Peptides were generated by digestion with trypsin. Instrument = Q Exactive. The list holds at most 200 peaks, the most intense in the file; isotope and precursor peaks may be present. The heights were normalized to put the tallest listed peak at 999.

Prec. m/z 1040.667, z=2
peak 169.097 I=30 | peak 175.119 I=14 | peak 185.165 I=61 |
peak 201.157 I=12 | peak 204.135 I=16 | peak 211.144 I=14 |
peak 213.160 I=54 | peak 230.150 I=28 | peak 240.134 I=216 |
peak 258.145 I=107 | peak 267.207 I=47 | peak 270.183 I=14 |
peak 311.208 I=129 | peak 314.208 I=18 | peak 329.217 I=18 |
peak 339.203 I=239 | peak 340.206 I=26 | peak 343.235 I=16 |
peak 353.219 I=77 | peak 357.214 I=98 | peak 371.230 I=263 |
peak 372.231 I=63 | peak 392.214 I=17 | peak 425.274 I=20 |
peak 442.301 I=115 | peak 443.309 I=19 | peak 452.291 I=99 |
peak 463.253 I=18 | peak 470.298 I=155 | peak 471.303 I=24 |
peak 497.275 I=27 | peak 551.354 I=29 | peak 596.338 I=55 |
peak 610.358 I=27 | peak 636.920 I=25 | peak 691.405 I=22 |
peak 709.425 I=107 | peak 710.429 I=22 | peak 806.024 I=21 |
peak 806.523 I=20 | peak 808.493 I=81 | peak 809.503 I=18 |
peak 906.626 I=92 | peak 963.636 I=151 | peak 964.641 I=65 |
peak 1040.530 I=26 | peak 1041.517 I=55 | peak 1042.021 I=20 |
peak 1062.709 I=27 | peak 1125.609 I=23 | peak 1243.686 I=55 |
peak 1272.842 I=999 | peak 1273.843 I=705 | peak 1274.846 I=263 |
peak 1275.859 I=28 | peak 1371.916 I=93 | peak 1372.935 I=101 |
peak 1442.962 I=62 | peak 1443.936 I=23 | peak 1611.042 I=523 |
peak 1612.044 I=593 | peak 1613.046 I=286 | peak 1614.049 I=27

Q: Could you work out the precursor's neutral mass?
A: 2079.319 Da = 2 × (m/z − 1.00728).

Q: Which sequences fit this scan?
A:
1. IVTGVPAAVPIVGPPLVLVLR | almost certain

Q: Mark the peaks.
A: 169.097 = PA internal, 175.119 = y1, 185.165 = a2, 211.144 = PI internal, 213.160 = b2, 240.134 = PAA internal, 258.145 = VTG internal, 270.183 = IVG internal, 314.208 = b3, 339.203 = VPAA internal, 340.206 = VPAA internal isotope, 343.235 = a4, 353.219 = b4-H2O, 357.214 = VTGV internal, 371.230 = b4, 372.231 = b4 isotope, 442.301 = a5, 443.309 = a5 isotope, 452.291 = b5-H2O, 470.298 = b5, 471.303 = b5 isotope, 636.920 = y12 2+, 709.425 = b8, 710.429 = b8 isotope, 806.024 = y16 2+, 806.523 = y16 2+ isotope, 808.493 = b9, 809.503 = b9 isotope, 963.636 = y9, 964.641 = y9 isotope, 1062.709 = y10, 1272.842 = y12, 1273.843 = y12 isotope, 1274.846 = y12 2nd isotope, 1275.859 = y12 3rd isotope, 1371.916 = y13, 1442.962 = y14, 1611.042 = y16, 1612.044 = y16 isotope, 1613.046 = y16 2nd isotope, 1614.049 = y16 3rd isotope

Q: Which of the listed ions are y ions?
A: y1, y9, y10, y12, y13, y14 and y16.

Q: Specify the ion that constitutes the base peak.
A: Ion: y12. m/z: 1272.842. Corresponds to the last 12 residues (PIVGPPLVLVLR), charge 1+.

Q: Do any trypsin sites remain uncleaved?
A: The peptide contains none.